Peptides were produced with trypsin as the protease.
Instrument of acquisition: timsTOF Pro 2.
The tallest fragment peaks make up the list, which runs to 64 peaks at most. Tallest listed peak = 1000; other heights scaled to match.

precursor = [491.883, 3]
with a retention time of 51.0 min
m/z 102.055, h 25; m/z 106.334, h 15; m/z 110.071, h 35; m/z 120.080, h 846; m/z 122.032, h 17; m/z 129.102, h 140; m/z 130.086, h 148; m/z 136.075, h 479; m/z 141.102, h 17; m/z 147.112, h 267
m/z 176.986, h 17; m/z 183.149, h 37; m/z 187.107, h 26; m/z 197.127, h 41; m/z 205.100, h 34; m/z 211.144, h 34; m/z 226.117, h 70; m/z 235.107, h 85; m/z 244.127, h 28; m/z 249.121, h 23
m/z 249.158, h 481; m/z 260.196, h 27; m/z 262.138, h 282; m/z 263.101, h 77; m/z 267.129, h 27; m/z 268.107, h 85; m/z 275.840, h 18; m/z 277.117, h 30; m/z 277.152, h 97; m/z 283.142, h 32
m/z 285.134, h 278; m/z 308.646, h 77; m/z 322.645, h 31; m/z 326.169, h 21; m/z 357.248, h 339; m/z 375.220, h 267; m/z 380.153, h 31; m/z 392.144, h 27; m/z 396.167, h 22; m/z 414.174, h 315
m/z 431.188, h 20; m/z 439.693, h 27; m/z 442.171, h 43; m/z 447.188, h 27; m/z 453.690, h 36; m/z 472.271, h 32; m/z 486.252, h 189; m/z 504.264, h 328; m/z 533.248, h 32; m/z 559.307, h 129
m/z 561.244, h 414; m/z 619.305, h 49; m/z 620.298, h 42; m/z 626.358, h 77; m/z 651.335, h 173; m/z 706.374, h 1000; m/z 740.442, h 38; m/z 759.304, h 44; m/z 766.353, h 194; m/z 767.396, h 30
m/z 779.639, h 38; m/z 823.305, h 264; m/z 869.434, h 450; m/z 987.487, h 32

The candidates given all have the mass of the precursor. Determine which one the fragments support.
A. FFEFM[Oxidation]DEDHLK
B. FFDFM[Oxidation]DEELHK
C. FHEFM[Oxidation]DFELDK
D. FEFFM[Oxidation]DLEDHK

Option C, FHEFM[Oxidation]DFELDK. The matched b and y ions number 2 for A, 1 for B, 11 for C and 2 for D.

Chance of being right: 0.99
Identified fragments:
imm(E): 102.055
imm(H): 110.071
imm(F): 120.080
y1-18: 129.102
y1-17: 130.086
y1: 147.112
internal DF-28: 235.107
y2-18: 244.127
internal EF-28: 249.121
y2: 262.138
internal DF: 263.101
internal EF: 277.117
b2: 285.134
y5^2: 326.169
y3: 375.220
internal DFE: 392.144
b3-18: 396.167
b3: 414.174
y4-18: 486.252
y4: 504.264
a4: 533.248
b4: 561.244
y5: 651.335
b6-64: 759.304
y6: 766.353
b6: 823.305
Further peaks fit a co-eluting peptide: IYFSDPIK, 2+, precursor 491.77. Ions: y2 260.196, b2 277.152, y3 357.248, y4 472.271, y5 559.307, y6 706.374, y7 869.434